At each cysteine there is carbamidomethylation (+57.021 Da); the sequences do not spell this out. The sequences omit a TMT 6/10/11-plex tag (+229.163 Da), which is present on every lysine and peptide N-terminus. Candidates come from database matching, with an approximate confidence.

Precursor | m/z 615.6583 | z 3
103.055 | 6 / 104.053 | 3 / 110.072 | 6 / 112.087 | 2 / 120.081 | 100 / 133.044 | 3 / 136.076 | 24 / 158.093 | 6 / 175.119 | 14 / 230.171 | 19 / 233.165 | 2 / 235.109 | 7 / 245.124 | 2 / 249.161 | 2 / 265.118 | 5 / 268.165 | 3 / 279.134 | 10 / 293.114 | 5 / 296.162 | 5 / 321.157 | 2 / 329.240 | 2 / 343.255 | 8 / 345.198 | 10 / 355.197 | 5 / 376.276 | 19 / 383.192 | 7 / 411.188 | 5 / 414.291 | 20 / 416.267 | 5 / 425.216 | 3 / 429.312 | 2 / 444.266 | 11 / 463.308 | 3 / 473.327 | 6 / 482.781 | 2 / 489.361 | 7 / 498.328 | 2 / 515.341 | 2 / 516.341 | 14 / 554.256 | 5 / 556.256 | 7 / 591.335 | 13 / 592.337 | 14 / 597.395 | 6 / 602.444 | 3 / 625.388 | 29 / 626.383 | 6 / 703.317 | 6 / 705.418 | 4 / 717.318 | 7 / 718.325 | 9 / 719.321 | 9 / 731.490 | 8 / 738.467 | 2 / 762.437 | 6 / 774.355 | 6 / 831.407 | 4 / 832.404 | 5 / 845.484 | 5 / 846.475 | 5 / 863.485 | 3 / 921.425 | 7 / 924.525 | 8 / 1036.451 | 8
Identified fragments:
120.081: immonium F
625.388: b4
136.076: immonium Y
414.291: b2
230.171: whole tag
175.119: y1
1036.451: y8
343.255: b1
924.525: b7
556.256: y4
235.109: FS internal
921.425: y7
703.317: y5
158.093: y1-NH3
597.395: a4
774.355: y6
554.256: y9++
104.053: immonium M
321.157: y2-NH3
112.087: immonium R-NH3
738.467: b5
Ranked matches:
1. IAPNLADFAFSMYR: 99%
PTMs: only the fixed ones
Calculated monoisotopic mass: 1843.9494 Da
Precursor error: +2.0 ppm
Backbone bonds with an ion: 10 of 13
Organism: Felis catus
Neutral mass: 1843.953 Da
Residues the ladder does not order: P3-N4, S11-Y13

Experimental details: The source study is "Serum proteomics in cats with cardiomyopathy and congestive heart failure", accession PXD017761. The material is from Felis catus. Serum proteins reduced (DTT), alkylated (IAA), acetone-precipitated, trypsin-digested, TMT sixplex labelled with pooled internal standard (126); nanoLC C18 120 min gradient on Q Exactive Plus, positive DDA Top8, HCD. Conditions of this sample: material: serum. Protein cleavage by trypsin.